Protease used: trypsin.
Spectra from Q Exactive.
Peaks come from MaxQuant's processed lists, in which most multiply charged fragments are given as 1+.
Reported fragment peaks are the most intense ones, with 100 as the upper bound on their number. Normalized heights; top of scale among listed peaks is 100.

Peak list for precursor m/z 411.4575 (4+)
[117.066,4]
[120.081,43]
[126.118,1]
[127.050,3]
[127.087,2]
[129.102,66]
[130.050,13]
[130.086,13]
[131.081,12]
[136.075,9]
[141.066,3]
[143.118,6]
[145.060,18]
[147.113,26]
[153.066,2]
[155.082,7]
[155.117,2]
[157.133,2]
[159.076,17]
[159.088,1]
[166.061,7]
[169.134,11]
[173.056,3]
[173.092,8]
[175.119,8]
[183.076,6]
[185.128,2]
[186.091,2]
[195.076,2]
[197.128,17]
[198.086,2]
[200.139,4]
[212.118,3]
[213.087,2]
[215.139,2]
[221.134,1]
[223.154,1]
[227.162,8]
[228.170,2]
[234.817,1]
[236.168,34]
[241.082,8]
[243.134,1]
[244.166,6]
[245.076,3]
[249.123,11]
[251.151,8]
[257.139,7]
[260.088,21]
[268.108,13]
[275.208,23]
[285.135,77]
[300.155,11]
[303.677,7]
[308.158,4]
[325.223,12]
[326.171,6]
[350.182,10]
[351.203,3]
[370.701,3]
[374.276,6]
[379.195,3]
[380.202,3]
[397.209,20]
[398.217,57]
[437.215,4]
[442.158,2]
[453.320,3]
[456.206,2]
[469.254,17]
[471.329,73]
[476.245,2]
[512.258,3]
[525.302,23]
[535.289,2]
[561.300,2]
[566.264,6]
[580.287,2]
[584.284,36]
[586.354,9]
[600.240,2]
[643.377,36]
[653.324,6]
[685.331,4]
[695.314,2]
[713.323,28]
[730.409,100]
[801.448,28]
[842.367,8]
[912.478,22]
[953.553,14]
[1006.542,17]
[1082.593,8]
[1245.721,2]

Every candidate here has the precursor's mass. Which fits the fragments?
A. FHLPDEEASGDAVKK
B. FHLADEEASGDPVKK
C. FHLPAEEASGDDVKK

FHLADEEASGDPVKK, option B. Number of matched b and y ions: 5 for A, 15 for B and 5 for C.

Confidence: confident, 99%
Identified fragments: 117.066 internal-SG-CO, 120.081 immonium F, 127.050 internal-SG-H2O, 129.102 y1-H2O, 130.086 y1-NH3, 131.081 internal-AS-CO, 141.066 internal-AS-H2O, 145.060 internal-SG, 147.113 y1, 157.133 internal-LA-CO, 159.076 internal-AS, 169.134 internal-PV-CO, 173.056 internal-GD, 185.128 internal-LA, 197.128 internal-PV, 213.087 internal-DP, 223.154 internal-HL-CO, 228.170 internal-VK, 236.168 y4(2+), 245.076 internal-DE, 251.151 internal-HL, 257.139 a2, 260.088 internal-SGD, 275.208 y2, 285.135 b2, 300.155 internal-LAD, 325.223 internal-PVK, 374.276 y3, 398.217 b3, 437.215 internal-HLAD, 453.320 y4-H2O, 469.254 b4, 471.329 y4, 584.284 b5, 586.354 y5, 643.377 y6, 685.331 a6, 695.314 b6-H2O, 713.323 b6, 730.409 y7, 801.448 y8, 842.367 b7, 912.478 y9-H2O